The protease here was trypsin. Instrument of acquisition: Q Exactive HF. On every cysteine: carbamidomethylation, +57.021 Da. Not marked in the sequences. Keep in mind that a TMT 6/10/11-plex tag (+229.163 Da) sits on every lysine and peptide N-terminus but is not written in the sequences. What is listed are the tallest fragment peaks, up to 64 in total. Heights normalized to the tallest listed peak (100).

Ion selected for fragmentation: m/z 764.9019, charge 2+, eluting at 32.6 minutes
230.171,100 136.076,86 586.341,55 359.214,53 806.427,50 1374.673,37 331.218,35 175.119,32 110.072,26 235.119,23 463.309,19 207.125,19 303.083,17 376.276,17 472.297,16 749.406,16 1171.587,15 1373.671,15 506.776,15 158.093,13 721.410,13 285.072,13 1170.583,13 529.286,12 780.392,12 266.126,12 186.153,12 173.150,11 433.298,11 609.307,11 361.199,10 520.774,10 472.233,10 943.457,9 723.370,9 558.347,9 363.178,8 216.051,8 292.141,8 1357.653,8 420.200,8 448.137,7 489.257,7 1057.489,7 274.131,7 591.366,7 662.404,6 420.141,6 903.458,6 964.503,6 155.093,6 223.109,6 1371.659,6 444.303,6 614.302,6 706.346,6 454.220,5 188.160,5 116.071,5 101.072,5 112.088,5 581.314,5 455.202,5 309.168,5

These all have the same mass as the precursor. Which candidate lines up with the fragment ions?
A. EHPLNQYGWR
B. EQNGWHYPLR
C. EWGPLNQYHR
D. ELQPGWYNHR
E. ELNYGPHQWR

Selected: E, ELNYGPHQWR. Matched ions (b and y): 4 for A, 3 for B, 3 for C, 5 for D and 15 for E.

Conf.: near certain
Annotated peaks: y1 (175.119), y2 (361.199), y3 (489.257), y5 (723.370), y6 (780.392), y7 (943.457), y7++ (472.233), y8 (1057.489), y9 (1170.583), b1 (359.214), b2 (472.297), b3 (586.341), b4 (749.406), b5 (806.427), b7++ (520.774), y1-NH3 (158.093), y5-NH3 (706.346), a1 (331.218), a2 (444.303), a3 (558.347), a4 (721.410), PH-CO internal (207.125), PH internal (235.119), HQ internal (266.126), GPH internal (292.141), PHQ internal (363.178), GPHQ internal (420.200), YGPH internal (455.202), imm Q (101.072), imm H (110.072), imm R-NH3 (112.088), imm Y (136.076), intact tag (230.171), y9 13C (1171.587)